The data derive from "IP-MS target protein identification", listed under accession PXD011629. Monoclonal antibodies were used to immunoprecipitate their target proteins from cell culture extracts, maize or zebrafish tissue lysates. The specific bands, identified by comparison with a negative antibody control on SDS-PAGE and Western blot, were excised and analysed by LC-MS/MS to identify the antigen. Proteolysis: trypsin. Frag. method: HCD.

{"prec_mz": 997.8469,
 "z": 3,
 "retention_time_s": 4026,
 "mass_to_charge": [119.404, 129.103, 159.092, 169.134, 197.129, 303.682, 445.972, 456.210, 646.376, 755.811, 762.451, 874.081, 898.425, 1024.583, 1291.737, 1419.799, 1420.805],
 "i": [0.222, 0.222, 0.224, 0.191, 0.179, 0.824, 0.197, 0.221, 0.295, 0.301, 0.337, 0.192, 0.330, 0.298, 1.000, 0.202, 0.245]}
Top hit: KQGEPTEQPEWYVGAPVAYVQQIFVK
Probability correct: 0.60
Fragment ions: 129.10 -> y1-H2O | 159.09 -> imm W | 197.13 -> y3(2+) | 456.21 -> PTEQ internal | 646.38 -> y11(2+) | 762.45 -> y6 | 898.43 -> b8 | 1024.58 -> y8 | 1291.74 -> y11 | 1419.80 -> y13 | 1420.81 -> y13 M+1